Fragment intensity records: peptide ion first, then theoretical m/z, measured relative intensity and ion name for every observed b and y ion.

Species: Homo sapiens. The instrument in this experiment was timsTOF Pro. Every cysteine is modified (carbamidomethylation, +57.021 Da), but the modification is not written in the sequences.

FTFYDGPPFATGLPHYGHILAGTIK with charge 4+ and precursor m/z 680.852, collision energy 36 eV
1306.727 132 [y12]
1209.674 120 [y11]
1163.105 602 [y22++]
1081.573 698 [y21++]
1072.615 132 [y10]
1024.060 325 [y20++]
1003.465 289 [b18++]
995.549 132 [y19++]
947.023 590 [y18++]
925.409 951 [b8]
909.552 132 [y9]
898.496 650 [y17++]
852.530 265 [y8]
828.356 265 [b7]
824.962 541 [y16++]
789.444 566 [y15++]
738.920 698 [y14++]
731.304 337 [b6]
715.471 156 [y7]
710.409 602 [y13++]
674.282 132 [b5]
653.867 903 [y12++]
605.341 385 [y11++]
602.387 481 [y6]
559.255 385 [b4]
536.811 999 [y10++]
489.303 349 [y5]
418.266 795 [y4]
260.197 349 [y2]
249.123 759 [b2]

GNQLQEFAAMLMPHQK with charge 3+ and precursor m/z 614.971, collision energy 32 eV
1173.591 96 [y10]
1026.522 179 [y9]
959.458 119 [b9]
955.485 110 [y8]
888.421 96 [b8]
884.448 211 [y7]
817.384 151 [b7]
772.392 348 [y13++]
753.408 202 [y6]
715.850 307 [y12++]
670.315 96 [b6]
640.324 261 [y5]
587.299 316 [y10++]
541.273 243 [b5]
513.765 225 [y9++]
509.283 999 [y4]
478.246 458 [y8++]
413.214 211 [b4]
412.230 115 [y3]
377.207 197 [y6++]
300.130 522 [b3]
275.171 192 [y2]

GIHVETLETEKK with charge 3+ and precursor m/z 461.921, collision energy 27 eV
1076.583 212 [y9]
980.505 39 [b9]
977.515 77 [y8]
848.472 251 [y7]
750.414 208 [b7]
747.425 96 [y6]
637.330 675 [b6]
634.341 482 [y5]
619.325 378 [b11++]
555.277 96 [b10++]
536.283 779 [b5]
505.298 752 [y4]
489.261 177 [y8++]
440.232 316 [b8++]
407.240 347 [b4]
404.250 116 [y3]
308.172 999 [b3]
275.208 463 [y2]

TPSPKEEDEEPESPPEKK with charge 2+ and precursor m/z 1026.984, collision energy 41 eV
911.483 536 [y8]
884.400 707 [b8]
769.373 487 [b7]
685.388 999 [y6]
598.356 268 [y5]
511.287 755 [b5]

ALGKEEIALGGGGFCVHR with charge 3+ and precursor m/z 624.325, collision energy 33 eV
1243.636 653 [y12]
1130.552 119 [y11]
1059.515 396 [y10]
946.431 386 [y9]
889.410 524 [y8]
843.923 999 [y16++]
812.451 643 [b8]
780.398 396 [b16++]
775.367 485 [y6]
751.364 346 [y14++]
741.414 860 [b7]
718.345 564 [y5]
628.330 663 [b6]
622.322 326 [y12++]
577.314 317 [b13++]
571.277 692 [y4]
530.261 633 [y10++]
499.287 851 [b5]
473.719 722 [y9++]
445.208 890 [y8++]
416.698 346 [y7++]
411.246 415 [y3]
388.187 633 [y6++]
370.245 712 [b4]
312.178 425 [y2]
286.142 692 [y4++]

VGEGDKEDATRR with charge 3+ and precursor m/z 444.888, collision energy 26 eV
830.353 116 [b8]
747.374 213 [y6]
618.332 111 [y5]
617.295 980 [y11++]
588.784 278 [y10++]
579.773 768 [b11++]
524.263 999 [y9++]
503.305 222 [y4]
495.752 684 [y8++]
438.238 879 [y7++]
374.191 264 [y6++]
309.670 416 [y5++]

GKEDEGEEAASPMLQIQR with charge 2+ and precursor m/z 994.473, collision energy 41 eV
1572.685 59 [b15]
1243.646 65 [y11]
1114.604 161 [y10]
1103.449 226 [b11]
1043.567 280 [y9]
1016.417 285 [b10]
972.530 125 [y8]
945.380 434 [b9]
885.497 244 [y7]
874.342 65 [b8]
657.404 95 [y5]
616.257 351 [b6]
559.236 285 [b5]
544.320 535 [y4]
430.193 244 [b4]
416.262 999 [y3]
315.166 161 [b3]
303.178 369 [y2]

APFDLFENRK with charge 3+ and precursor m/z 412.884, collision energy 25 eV
921.479 999 [y7]
806.452 285 [y6]
693.368 446 [y5]
583.304 268 [y9++]
546.299 722 [y4]
544.277 187 [b5]
534.777 865 [y8++]
461.243 473 [y7++]
431.193 696 [b4]
417.257 785 [y3]
403.730 820 [y6++]
347.188 919 [y5++]
303.214 490 [y2]

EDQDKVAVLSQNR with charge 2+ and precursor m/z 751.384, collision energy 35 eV
1129.632 125 [y10]
1014.605 199 [y9]
998.515 324 [b9]
886.510 329 [y8]
885.431 238 [b8]
787.442 999 [y7]
786.363 375 [b7]
716.405 414 [y6]
715.326 471 [b6]
617.337 590 [y5]
616.257 397 [b5]
504.252 471 [y4]
488.162 500 [b4]
417.220 340 [y3]
373.135 375 [b3]
289.162 216 [y2]

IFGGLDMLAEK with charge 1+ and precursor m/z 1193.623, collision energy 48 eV
1047.518 338 [b10]
933.471 135 [y9]
918.475 324 [b9]
876.450 540 [y8]
847.438 283 [b8]
819.428 324 [y7]
734.354 999 [b7]
706.344 675 [y6]
603.314 351 [b6]
591.317 783 [y5]
488.287 135 [b5]
460.277 702 [y4]
276.155 297 [y2]